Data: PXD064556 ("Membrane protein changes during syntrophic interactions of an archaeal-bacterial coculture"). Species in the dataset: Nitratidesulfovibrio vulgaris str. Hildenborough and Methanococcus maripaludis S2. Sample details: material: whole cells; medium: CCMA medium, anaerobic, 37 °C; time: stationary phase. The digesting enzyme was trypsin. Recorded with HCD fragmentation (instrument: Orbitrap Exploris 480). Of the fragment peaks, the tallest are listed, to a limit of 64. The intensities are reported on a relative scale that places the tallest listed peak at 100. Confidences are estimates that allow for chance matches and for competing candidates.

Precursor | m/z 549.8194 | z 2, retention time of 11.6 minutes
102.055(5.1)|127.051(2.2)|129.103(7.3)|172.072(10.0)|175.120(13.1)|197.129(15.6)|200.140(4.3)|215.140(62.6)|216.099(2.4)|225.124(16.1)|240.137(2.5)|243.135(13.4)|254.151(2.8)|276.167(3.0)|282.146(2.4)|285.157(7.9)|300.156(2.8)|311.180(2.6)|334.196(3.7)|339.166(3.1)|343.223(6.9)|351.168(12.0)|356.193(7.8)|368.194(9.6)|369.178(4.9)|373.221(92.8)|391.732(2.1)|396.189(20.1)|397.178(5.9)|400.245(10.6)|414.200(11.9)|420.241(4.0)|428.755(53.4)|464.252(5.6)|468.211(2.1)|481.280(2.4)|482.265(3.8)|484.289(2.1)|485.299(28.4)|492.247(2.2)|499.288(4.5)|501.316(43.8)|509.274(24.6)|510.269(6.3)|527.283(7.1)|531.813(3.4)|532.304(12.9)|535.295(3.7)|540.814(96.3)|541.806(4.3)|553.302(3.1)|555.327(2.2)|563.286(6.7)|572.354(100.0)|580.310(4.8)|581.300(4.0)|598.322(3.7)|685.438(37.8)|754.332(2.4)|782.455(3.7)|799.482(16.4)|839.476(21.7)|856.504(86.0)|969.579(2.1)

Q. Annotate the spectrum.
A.
y5	572.354
prec-H2O 2+	540.814
y3	373.221
y8	856.504
a2	215.140
y8 2+	428.755
y4	501.316
y6	685.438
y9 2+	485.299
b5-H2O	509.274
y8-NH3	839.476
b4-H2O	396.189
y7	799.482
b2-H2O	225.124
b2	243.135
y1	175.120
b4	414.200
y7 2+	400.245
internal-GN	172.072
internal-LGN	285.157
y3-NH3	356.193
b5	527.283
y6 2+	343.223
a1	102.055
b6-H2O	580.310
a5	499.288
internal-AK	200.140
b6-NH3	581.300
y8-NH3 2+	420.241
y7-NH3	782.455
b6	598.322
y2	276.167
b3	300.156
b3-H2O	282.146
y5-NH3	555.327
y4-NH3	484.289
y9	969.579
y7-NH3 2+	391.732

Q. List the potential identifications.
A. {"ELGNLAKPTR": "99%"}

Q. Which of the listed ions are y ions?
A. y1, y2, y3, y4, y5, y6, y7, y8 and y9.

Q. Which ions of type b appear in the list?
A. b2, b3, b4, b5 and b6.

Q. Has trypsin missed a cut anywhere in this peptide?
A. Missed cleavages: none.

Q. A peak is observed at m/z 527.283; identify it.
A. The ion b5 accounts for m/z 527.283: the first 5 residues (ELGNL), charge 1+.